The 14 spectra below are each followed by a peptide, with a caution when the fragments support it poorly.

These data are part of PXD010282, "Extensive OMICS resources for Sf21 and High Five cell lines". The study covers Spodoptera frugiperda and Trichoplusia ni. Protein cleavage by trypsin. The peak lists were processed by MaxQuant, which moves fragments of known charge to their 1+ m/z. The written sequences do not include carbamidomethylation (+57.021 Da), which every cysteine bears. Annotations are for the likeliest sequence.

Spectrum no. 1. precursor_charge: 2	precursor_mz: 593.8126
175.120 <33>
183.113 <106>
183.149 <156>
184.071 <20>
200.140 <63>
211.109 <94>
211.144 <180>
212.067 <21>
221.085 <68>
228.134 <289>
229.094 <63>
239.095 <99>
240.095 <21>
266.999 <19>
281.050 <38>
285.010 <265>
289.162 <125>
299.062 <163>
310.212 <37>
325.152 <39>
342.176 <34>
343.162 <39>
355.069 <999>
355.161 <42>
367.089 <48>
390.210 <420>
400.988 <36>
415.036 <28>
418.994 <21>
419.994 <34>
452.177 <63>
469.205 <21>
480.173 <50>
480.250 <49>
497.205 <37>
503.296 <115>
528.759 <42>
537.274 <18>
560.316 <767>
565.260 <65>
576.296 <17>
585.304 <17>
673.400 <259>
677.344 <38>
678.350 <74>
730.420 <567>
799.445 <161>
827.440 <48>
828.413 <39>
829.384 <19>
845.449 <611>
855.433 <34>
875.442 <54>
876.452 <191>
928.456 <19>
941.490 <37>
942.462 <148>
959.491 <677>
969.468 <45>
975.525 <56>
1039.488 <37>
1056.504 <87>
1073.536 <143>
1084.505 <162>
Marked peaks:
  175.120 y1
  200.140 a2
  211.109 b2-NH3
  228.134 b2
  229.094 int(NN)
  289.162 y3
  325.152 b3-NH3
  342.176 b3
  343.162 int(N(deam)GLG)
  390.210 y4
  480.250 y10 2+
  497.205 b5-NH3
  503.296 y5
  528.759 y11-NH3 2+
  537.274 y11 2+
  560.316 y6
  585.304 prec-NH3 2+
  673.400 y7
  730.420 y8
  827.440 y9-H2O
  845.449 y9
  941.490 y10-H2O
  942.462 y10-NH3
  959.491 y10
  1056.504 y11-NH3
  1073.536 y11
Shortlist:
  LNNN(deam)GLGITGGR - 99%
Modified residues: deamidation on N4
Precursor neutral mass: 1185.611 Da

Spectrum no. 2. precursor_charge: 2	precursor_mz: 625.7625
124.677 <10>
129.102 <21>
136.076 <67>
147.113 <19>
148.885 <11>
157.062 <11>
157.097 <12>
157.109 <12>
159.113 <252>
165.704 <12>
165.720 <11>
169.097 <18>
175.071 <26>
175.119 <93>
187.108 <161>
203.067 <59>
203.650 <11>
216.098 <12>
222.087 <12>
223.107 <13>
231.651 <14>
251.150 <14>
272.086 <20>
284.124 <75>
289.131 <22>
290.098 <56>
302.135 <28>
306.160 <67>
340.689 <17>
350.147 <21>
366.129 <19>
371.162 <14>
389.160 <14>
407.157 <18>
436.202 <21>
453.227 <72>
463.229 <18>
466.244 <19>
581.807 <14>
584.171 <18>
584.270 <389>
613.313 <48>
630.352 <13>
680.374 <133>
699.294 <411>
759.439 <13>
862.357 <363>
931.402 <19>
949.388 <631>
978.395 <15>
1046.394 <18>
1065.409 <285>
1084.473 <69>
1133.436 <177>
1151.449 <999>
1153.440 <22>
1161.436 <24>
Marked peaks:
  136.076 imm. Y
  157.109 y1-H2O
  159.113 a2
  169.097 b2-H2O
  175.071 int(SN(deam)-CO)
  175.119 y1
  187.108 b2
  203.067 int(SN(deam))
  272.086 int(SN(deam)S-H2O)
  284.124 b3-H2O
  289.131 y2-NH3
  290.098 int(SN(deam)S)
  302.135 b3
  306.160 y2
  350.147 y5 2+
  366.129 int(N(deam)SY)
  436.202 y3-NH3
  453.227 y3
  584.270 y4
  699.294 y5
  862.357 y6
  949.388 y7
  1133.436 y9-H2O
  1151.449 y9
Shortlist:
  VSN(deam)SYDMFMR - 99%
Modified residues: deamidation on N3
Precursor neutral mass: 1249.510 Da

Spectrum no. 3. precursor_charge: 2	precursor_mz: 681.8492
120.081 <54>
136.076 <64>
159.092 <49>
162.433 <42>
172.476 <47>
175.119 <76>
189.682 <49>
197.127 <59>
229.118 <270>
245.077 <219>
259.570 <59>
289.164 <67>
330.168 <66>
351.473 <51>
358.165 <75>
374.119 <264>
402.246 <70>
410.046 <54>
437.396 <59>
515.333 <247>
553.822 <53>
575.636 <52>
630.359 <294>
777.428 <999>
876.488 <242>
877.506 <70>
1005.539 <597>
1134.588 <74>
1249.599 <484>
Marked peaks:
  120.081 imm. F
  175.119 y1
  229.118 b2
  245.077 int(N(deam)E)
  289.164 y2
  330.168 a3
  358.165 b3
  374.119 int(N(deam)EE)
  402.246 y3
  515.333 y4
  630.359 y5
  777.428 y6
  876.488 y7
  1005.539 y8
  1134.588 y9
  1249.599 y10
Shortlist:
  LN(deam)EEVFDIINR - 98%
Modified residues: deamidation on N2
Precursor neutral mass: 1361.684 Da

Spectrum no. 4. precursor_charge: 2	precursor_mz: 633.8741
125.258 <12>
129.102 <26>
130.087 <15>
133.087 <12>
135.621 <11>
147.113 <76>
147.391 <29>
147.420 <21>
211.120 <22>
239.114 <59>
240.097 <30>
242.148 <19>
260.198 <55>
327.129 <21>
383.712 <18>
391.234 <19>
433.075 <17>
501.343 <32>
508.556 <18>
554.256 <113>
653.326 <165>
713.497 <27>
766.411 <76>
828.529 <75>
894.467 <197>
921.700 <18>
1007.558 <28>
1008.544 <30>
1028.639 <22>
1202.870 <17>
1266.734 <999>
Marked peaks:
  129.102 y1-H2O
  130.087 y1-NH3
  147.113 y1
  239.114 b2-H2O
  240.097 b2-NH3
  260.198 y2
  327.129 b3-NH3
  501.343 y4
  554.256 b5
  653.326 b6
  713.497 y6
  766.411 b7
  894.467 b8
  1007.558 b9
Shortlist:
  QQSLD(-h2o)VIQLLK - 40%
  QQS(-h2o)LDVIQLLK - 30%
Too few site-determining ions to place the modification firmly.
Precursor neutral mass: 1265.734 Da

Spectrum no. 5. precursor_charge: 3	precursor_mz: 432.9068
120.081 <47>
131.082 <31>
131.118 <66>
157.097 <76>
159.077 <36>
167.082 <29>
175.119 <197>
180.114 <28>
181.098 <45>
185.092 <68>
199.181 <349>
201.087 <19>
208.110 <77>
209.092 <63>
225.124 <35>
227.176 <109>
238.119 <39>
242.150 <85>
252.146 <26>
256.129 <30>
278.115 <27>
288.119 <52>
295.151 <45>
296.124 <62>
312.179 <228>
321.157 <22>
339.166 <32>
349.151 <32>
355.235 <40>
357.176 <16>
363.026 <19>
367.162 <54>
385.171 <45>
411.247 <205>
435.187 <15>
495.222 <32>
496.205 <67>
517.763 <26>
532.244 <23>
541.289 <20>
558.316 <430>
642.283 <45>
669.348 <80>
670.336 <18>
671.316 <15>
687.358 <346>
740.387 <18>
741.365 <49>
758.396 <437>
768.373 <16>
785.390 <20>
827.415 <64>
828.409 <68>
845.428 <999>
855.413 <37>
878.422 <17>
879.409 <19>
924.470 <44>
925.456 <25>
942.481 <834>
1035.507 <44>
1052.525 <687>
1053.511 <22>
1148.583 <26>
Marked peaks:
  120.081 imm. F
  131.082 int(SA-CO)
  157.097 int(PS-CO)
  159.077 int(SA)
  167.082 int(PS-H2O)
  175.119 y1
  185.092 int(PS)
  199.181 a2
  201.087 int(AE)
  227.176 b2
  238.119 int(PSA-H2O)
  242.150 int(LQ)
  256.129 int(PSA)
  288.119 int(SAE)
  295.151 y2-NH3
  312.179 y2
  355.235 b3
  385.171 int(PSAE)
  411.247 y3
  435.187 int(SAEF)
  532.244 int(PSAEF)
  541.289 y4-NH3
  558.316 y4
  669.348 y5-H2O
  670.336 y5-NH3
  687.358 y5
  740.387 y6-H2O
  741.365 y6-NH3
  758.396 y6
  827.415 y7-H2O
  828.409 y7-NH3
  845.428 y7
  924.470 y8-H2O
  925.456 y8-NH3
  942.481 y8
  1052.525 y9-H2O
  1053.511 y9-NH3
Shortlist:
  ILQPSAEFVHR - 99%
Modified residues: none
Precursor neutral mass: 1295.699 Da

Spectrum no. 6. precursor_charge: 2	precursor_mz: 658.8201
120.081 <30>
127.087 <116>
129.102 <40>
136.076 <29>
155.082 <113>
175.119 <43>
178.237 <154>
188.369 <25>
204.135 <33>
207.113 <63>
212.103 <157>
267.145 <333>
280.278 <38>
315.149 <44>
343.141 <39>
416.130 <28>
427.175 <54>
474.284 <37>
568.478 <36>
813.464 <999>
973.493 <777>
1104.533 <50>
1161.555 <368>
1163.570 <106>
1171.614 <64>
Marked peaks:
  127.087 a2
  155.082 b2
  175.119 y1
  212.103 b3
  315.149 a4
  343.141 b4
  474.284 y3
  813.464 y6
  973.493 y7
  1104.533 y8
  1161.555 y9
Shortlist:
  GPGMCPELLWR at M+1 - 99%
Modified residues: only the fixed ones
Precursor neutral mass: 1315.626 Da (M+1 peak)

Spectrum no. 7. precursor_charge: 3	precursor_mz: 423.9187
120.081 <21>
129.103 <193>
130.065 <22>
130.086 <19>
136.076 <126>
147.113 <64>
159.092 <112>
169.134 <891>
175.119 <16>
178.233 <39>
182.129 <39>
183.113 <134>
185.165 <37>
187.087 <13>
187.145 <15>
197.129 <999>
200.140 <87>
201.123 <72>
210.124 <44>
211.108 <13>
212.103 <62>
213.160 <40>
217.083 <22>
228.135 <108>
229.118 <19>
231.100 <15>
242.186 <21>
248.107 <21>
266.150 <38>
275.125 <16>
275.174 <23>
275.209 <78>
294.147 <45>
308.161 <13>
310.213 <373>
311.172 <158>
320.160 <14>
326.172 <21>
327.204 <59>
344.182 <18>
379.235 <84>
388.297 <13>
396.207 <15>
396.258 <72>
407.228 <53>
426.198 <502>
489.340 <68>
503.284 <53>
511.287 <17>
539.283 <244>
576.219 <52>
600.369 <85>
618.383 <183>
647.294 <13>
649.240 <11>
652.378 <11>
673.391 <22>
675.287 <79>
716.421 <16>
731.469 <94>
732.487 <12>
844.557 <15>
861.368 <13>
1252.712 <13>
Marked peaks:
  129.103 y1-H2O
  130.086 y1-NH3
  147.113 y1
  200.140 a2
  210.124 b2-H2O
  211.108 b2-NH3
  228.135 b2
  275.209 y2
  294.147 b3-NH3
  311.172 b3
  326.172 int(IET-H2O)
  344.182 int(IET)
  388.297 y3
  426.198 b4
  489.340 y4
  511.287 a5
  539.283 b5
  600.369 y5-H2O
  618.383 y5
  731.469 y6
  844.557 y7
Shortlist:
  QVT(-h2o)DIIETLKK - 80%
  QVTD(-h2o)IIETLKK - 10%
Too few site-determining ions to place the modification firmly.
Precursor neutral mass: 1268.734 Da

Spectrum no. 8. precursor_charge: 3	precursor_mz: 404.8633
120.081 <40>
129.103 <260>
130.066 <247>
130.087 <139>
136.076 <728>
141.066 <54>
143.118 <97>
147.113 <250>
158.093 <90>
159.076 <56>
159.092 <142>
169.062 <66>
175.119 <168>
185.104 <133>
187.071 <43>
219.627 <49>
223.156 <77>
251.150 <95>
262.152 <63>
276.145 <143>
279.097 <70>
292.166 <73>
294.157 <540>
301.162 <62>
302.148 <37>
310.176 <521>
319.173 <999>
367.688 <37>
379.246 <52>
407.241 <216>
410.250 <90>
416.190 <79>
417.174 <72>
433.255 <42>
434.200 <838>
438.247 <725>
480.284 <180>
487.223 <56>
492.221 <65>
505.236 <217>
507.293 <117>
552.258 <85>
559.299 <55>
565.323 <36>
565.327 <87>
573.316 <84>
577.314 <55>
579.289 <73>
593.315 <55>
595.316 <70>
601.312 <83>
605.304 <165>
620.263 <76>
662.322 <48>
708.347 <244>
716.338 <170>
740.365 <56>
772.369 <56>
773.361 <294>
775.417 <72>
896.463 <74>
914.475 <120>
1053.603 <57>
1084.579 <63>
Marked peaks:
  129.103 a2
  158.093 y1-NH3
  159.076 int(DA-CO)
  159.092 imm. W
  175.119 y1
  187.071 int(DA)
  223.156 int(HI-CO)
  251.150 int(HI)
  262.152 y2
  276.145 b3-H2O
  294.157 b3
  301.162 y3-H2O
  302.148 y3-NH3
  319.173 y3
  379.246 a4
  407.241 b4
  416.190 y4-H2O
  417.174 y4-NH3
  434.200 y4
  487.223 y5-H2O
  505.236 y5
  552.258 int(HIWD)
  565.327 a5
  593.315 b5
  620.263 y6
  708.347 b6
Shortlist:
  GVHIWDAN(deam)GSR - 99%
Modified residues: deamidation on N8
Precursor neutral mass: 1211.568 Da

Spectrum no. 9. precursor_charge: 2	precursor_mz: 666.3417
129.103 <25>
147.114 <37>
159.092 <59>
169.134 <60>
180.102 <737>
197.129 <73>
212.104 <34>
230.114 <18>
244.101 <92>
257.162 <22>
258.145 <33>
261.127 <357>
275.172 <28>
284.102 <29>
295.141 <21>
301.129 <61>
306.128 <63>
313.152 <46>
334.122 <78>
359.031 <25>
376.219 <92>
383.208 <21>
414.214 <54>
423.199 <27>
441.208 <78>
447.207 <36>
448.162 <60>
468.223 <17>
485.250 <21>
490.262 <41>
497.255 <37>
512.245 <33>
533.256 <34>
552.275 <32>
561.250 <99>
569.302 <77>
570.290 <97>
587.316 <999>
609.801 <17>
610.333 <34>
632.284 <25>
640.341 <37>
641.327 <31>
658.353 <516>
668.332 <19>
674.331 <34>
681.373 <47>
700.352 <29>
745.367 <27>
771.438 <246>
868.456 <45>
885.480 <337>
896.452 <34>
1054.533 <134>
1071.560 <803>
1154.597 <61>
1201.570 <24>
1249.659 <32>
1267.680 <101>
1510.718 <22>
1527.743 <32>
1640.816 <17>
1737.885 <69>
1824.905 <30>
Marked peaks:
  129.103 y1-H2O
  147.114 y1
  159.092 imm. W
  197.129 b2-CH4SO
  212.104 int(PN)
  230.114 int(TQ)
  257.162 y2-H2O
  258.145 y2-NH3
  261.127 b2
  275.172 y2
  295.141 int(PNT-H2O)
  301.129 int(WN)
  306.128 int(M(ox)W-CO)
  313.152 int(PNT)
  334.122 int(M(ox)W)
  376.219 y3
  383.208 b3-CH4SO
  414.214 int(WNL)
  441.208 int(PNTQ)
  447.207 b3
  448.162 int(M(ox)WN)
  485.250 int(WNLA)
  490.262 y4
  497.255 b4-CH4SO
  533.256 a4
  561.250 b4
  569.302 y5-H2O
  570.290 y5-NH3
  587.316 y5
  609.801 y10 2+
  610.333 b5-CH4SO
  640.341 y6-H2O
  641.327 y6-NH3
  658.353 y6
  674.331 b5
  681.373 b6-CH4SO
  745.367 b6
  771.438 y7
  868.456 y8-NH3
  885.480 y8
  1054.533 y9-NH3
  1071.560 y9
  1154.597 y10-CH4SO
  1201.570 y10-NH3
Shortlist:
  IM(ox)WNLAPNTQK - 99%
Modified residues: oxidation on M2
Precursor neutral mass: 1330.669 Da

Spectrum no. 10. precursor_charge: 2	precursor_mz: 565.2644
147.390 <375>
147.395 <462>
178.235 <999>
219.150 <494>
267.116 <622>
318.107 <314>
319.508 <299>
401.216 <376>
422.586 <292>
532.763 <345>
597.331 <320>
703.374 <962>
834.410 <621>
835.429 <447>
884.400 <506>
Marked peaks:
  267.116 a2
  401.216 y3
  532.763 prec-CH4SO 2+
  703.374 y6
  834.410 y7
Shortlist:
  M(ox)FMSSKPER at M+1 - 80%
Precursor neutral mass: 1128.514 Da (M+1 peak)

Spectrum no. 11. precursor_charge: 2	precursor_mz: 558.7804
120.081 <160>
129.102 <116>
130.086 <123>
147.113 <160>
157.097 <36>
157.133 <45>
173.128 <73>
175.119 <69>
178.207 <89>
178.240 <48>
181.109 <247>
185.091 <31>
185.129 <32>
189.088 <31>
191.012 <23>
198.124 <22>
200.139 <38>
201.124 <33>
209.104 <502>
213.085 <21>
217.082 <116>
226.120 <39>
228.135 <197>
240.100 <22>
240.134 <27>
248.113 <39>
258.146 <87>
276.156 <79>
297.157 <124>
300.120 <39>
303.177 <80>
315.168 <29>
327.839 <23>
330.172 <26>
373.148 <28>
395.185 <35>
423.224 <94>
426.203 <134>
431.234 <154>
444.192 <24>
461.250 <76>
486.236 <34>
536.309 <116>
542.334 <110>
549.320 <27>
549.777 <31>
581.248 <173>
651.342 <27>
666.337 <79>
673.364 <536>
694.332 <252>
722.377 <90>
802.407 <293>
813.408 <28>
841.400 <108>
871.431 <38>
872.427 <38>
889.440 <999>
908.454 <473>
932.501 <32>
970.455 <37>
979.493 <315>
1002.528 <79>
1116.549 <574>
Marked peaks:
  120.081 imm. F
  129.102 y1-H2O
  130.086 y1-NH3
  147.113 y1
  181.109 a2
  209.104 b2
  258.146 y2-H2O
  276.156 y2
  395.185 b3
  423.224 y3
  444.192 int(AWAD)
  486.236 int(WADL)
  536.309 y4
  549.777 prec-H2O 2+
  581.248 b5
  651.342 y5
  666.337 a6
  694.332 b6
  722.377 y6
  813.408 a7
  841.400 b7
  908.454 y7
  979.493 y8
  1116.549 prec
Shortlist:
  HAWADLFEK - 90%
Modified residues: none
Precursor neutral mass: 1115.546 Da

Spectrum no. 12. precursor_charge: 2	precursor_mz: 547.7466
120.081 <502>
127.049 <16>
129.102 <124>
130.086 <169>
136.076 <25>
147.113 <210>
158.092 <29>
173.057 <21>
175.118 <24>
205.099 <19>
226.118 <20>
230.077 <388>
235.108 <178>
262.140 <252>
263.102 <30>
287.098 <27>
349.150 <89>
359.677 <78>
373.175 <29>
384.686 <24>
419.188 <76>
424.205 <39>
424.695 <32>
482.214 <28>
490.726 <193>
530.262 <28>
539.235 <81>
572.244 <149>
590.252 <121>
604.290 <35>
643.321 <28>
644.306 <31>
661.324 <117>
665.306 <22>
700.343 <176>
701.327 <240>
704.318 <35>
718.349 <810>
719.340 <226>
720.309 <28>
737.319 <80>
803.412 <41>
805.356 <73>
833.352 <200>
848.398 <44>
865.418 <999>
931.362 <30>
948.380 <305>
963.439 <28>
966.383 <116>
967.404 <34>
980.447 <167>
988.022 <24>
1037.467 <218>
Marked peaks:
  120.081 imm. F
  129.102 y1-H2O
  130.086 y1-NH3
  147.113 y1
  173.057 int(GD)
  205.099 int(FG)
  230.077 b3
  235.108 int(DF-CO)
  262.140 y2
  263.102 int(DF)
  359.677 y6 2+
  373.175 y3-H2O
  424.205 y7-H2O 2+
  424.695 y7-NH3 2+
  482.214 y8-NH3 2+
  490.726 y8 2+
  530.262 y4-NH3
  539.235 prec-NH3 2+
  643.321 y5-H2O
  644.306 y5-NH3
  661.324 y5
  700.343 y6-H2O
  701.327 y6-NH3
  704.318 b7
  718.349 y6
  805.356 a8
  833.352 b8
  848.398 y7-NH3
  865.418 y7
  931.362 b9-NH3
  948.380 b9
  980.447 y8
  1037.467 y9
Shortlist:
  GGDFGNREDK - 99%
Modified residues: none
Precursor neutral mass: 1093.479 Da

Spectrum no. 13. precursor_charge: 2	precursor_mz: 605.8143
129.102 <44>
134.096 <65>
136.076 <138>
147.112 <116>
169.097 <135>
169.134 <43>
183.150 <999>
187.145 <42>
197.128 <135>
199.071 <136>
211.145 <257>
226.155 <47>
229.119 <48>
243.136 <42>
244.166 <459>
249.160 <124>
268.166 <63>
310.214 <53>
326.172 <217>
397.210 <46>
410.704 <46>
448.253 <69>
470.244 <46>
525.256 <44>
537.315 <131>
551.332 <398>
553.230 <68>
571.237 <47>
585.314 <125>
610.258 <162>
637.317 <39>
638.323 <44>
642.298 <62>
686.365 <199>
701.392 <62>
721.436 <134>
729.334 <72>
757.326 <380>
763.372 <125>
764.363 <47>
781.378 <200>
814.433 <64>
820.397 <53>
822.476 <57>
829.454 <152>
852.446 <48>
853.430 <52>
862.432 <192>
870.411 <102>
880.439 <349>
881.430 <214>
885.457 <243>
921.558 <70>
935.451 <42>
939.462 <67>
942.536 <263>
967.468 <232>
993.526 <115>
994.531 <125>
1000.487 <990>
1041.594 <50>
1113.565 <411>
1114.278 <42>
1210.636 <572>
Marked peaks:
  129.102 y1-H2O
  147.112 y1
  183.150 a2
  211.145 b2
  226.155 y2-H2O
  229.119 int(ID)
  244.166 y2
  326.172 b3
  397.210 b4
  410.704 b8 2+
  448.253 y4
  585.314 y5
  686.365 y6
  763.372 b7
  814.433 y7
  820.397 b8
  885.457 y8
  967.468 b9
  1000.487 y9
  1113.565 y10
Shortlist:
  PIDAQTHGFPK - 99%
Modified residues: none
Precursor neutral mass: 1209.614 Da

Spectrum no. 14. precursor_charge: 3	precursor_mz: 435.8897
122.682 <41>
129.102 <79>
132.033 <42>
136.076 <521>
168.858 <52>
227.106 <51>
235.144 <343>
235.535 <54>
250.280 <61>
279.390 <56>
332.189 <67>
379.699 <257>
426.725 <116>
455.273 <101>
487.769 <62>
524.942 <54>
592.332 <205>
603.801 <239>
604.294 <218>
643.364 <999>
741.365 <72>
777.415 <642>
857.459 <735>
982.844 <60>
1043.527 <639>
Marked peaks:
  136.076 imm. Y
  235.144 a2
  379.699 y6 2+
  603.801 y10 2+
  643.364 y5
  741.365 y6-NH3
  857.459 y7
  1043.527 y9
Shortlist:
  VYADVN(deam)SQRPR - 95%
Modified residues: deamidation on N6
Precursor neutral mass: 1304.647 Da